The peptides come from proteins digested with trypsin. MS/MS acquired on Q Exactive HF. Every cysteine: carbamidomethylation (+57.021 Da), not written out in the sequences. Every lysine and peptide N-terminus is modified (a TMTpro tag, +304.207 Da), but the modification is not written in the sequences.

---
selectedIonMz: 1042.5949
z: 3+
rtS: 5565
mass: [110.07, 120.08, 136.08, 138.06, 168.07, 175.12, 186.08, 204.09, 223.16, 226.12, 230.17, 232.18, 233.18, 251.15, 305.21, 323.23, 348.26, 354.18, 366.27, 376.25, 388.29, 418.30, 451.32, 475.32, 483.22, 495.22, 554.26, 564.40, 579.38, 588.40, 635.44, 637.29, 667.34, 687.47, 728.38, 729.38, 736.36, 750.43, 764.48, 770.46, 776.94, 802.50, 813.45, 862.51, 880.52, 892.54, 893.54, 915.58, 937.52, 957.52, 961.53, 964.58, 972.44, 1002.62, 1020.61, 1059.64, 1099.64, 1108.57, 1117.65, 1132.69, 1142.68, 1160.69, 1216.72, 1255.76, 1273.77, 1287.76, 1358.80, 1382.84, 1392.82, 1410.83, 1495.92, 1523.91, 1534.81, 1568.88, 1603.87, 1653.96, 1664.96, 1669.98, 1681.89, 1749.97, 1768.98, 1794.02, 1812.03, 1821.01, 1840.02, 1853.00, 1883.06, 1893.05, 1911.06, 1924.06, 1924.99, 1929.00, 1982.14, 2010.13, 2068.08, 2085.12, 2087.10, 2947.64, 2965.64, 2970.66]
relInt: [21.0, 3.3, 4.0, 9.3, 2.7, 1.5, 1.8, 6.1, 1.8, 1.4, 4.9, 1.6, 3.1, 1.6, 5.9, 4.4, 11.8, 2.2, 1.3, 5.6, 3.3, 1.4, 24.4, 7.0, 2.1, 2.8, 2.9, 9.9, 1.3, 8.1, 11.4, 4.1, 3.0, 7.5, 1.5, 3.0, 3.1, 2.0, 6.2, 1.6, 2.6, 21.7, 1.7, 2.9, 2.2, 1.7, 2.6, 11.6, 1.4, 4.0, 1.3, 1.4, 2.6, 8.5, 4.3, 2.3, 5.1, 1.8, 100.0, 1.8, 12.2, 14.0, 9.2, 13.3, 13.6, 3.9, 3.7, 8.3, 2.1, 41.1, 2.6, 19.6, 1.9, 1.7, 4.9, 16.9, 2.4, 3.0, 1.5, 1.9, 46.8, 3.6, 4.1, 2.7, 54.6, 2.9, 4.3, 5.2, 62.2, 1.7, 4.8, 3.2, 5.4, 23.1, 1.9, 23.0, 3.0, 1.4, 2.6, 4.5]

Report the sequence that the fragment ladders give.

The uncharged mass of the precursor at m/z 1042.5949 (3+) is 3124.763 Da.

y series, read from the C-terminus, beginning at water plus a proton (19.018):
y1 451.32: +432.30 = K(+304.21)
y2 564.40: +113.08 = L/I
y3 635.44: +71.04 = A
y4 764.48: +129.04 = E
y5 892.54: +128.06 = Q
y? 1020.61: +128.07 = a gap that may be Q, or A + G (this step gives no order)
y? 1117.65: +97.04 = P
y? 1216.72: +99.07 = V
y? 1287.76: +71.04 = A
y? 1358.80: +71.04 = A
y? 1853.00: +494.20 = a gap, not read here
Taking the last y ion from MH+ leaves 1272.77 = a gap, not read here

b series, read from the N-terminus, starting from a proton (1.007):
b1 376.25: +375.24 = A with the terminal +304.21
b2 475.32: +99.07 = V
b3 588.40: +113.08 = L/I
b4 687.47: +99.07 = V
b5 802.50: +115.03 = D
b6 915.58: +113.08 = L/I
b7 1002.62: +87.04 = S
b8 1059.64: +57.02 = G
b9 1160.69: +101.05 = T
b10 1273.77: +113.08 = L/I
b11 1410.83: +137.06 = H
b12 1523.91: +113.08 = L/I

The complement of y 1358.80 lies 244.07 from b 1523.91: a gap that may be D + E (this step gives no order)

What the steps support is AVLVDLSGTLHL{244.07}AAVP{128.07}QEALK; they leave the rest open. Leu and Ile weigh the same, so both are written L.

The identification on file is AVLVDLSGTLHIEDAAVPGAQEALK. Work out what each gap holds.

244.07 Da is ED, whose residues add up to 244.070.
128.07 Da is GA, whose residues add up to 128.059.
The peptide's calculated mass is 3124.763 Da.

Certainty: secure
Annotated peaks: 1117.65: y8 | 1410.83: b11 | 451.32: y1 | 802.50: b5 | 110.07: imm(H) | 1523.91: b12 | 1160.69: b9 | 1273.77: b10 | 1255.76: b10-H2O | 1142.68: b9-H2O | 348.26: a1 | 915.58: b6 | 635.44: y3 | 564.40: y2 | 1216.72: y9 | 1002.62: b7 | 1382.84: a11 | 588.40: b3 | 687.47: b4 | 475.32: b2 | 764.48: y4 | 305.21: whole tag | 376.25: b1 | 1099.64: y8-H2O | 1020.61: y7 | 1287.76: y10 | 1358.80: y11 | 1853.00: y15 | 554.26: int. PGAQEA | 495.22: int. HIED | 1821.01: b15-H2O | 1495.92: a12 | 1059.64: b8 | 354.18: int. PGAQ | 1392.82: b11-H2O | 483.22: int. PGAQE | 1749.97: b14-H2O | 223.16: int. LH-CO | 1132.69: a9 | 892.54: y5 | 251.15: int. LH | 226.12: int. PGA